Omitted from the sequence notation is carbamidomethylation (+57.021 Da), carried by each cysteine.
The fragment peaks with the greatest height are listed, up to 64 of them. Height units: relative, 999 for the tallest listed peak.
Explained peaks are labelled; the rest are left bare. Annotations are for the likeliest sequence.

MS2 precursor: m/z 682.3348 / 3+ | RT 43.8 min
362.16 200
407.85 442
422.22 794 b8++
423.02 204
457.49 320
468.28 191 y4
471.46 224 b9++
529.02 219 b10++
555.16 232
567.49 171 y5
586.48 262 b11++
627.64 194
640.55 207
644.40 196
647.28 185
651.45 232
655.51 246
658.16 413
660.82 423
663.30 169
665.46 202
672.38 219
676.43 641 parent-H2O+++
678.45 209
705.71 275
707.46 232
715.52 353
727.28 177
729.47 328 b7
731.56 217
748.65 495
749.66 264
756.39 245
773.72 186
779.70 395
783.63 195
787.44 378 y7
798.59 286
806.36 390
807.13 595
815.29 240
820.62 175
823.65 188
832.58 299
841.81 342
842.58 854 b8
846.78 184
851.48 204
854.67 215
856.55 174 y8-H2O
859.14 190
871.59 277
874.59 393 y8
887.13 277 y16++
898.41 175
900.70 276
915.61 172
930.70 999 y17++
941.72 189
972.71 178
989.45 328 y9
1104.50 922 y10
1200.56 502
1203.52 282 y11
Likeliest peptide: GKSGRENIVDDSGYVSAYK
Match confidence: very strong, 99%
Other contenders: nothing close
Mods: none
Formula: C87H137N25O32
Theoretical neutral mass: 2043.9861 Da
Precursor error: -1.7 ppm
Matched intensity: 37%
Bonds covered: 10 of 18
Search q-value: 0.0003
Protein match: Tubulin polymerization-promoting protein family member 3 (TPPP3, A0ABM5ETQ8)
Protein's organism: Pogona vitticeps
Measured neutral mass: 2043.983 Da

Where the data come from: The specimen is from Pogona vitticeps. For digestion, trypsin was used. The instrument was Orbitrap Fusion Lumos. MS2 resolution: low (0.5 m/z tolerance).